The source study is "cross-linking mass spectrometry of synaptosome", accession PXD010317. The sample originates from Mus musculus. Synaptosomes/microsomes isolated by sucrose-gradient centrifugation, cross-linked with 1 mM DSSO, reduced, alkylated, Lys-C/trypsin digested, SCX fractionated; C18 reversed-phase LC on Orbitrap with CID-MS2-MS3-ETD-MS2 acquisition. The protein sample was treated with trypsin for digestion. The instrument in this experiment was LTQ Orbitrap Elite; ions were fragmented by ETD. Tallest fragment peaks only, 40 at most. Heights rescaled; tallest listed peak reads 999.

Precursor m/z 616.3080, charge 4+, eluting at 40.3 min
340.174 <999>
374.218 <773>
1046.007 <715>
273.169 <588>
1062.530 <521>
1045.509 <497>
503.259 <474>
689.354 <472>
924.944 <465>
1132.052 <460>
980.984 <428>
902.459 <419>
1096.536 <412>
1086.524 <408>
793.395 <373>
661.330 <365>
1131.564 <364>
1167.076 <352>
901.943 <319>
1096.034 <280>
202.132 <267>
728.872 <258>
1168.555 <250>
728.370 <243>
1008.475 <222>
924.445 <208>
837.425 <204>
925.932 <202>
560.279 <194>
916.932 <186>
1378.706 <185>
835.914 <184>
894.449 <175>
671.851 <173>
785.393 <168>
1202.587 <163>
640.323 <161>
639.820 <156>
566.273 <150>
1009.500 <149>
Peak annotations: z2 202.13 | z3 273.17 | z4 374.22 | z5 503.26 | z6 560.28 | z7 661.33 | z11 1086.52 | z14^2 728.37 | z16^2 785.39 | z17^2 835.91 | z21^2 1062.53 | c3 340.17 | c5 566.27 | c7 793.40 | c8 894.45 | c12^2 639.82 | c13^2 689.35 | c16^2 837.43 | c17^2 901.94 | c19^2 980.98 | c20^2 1045.51 | c21^2 1096.03 | c23^2 1167.08 | c12^2+i 640.32 | z14^2+i 728.87 | c20^2+i 1046.01 | c21^2+i 1096.54
Putative peptide: NAHEPQVTGGNRVQPAETGETAAK
Conf.: 0.99
Modified residues: none; Elemental formula: C101H164N34O38; Monoisotopic mass: 2461.1946 Da; Precursor mass error: +3.4 ppm; Bonds covered: 15 of 23; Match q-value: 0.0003; Taxon: Mus musculus; Residues the ladder does not order: N1-H3, E4-P5, Q6-V7, N11-R12, Q14-A16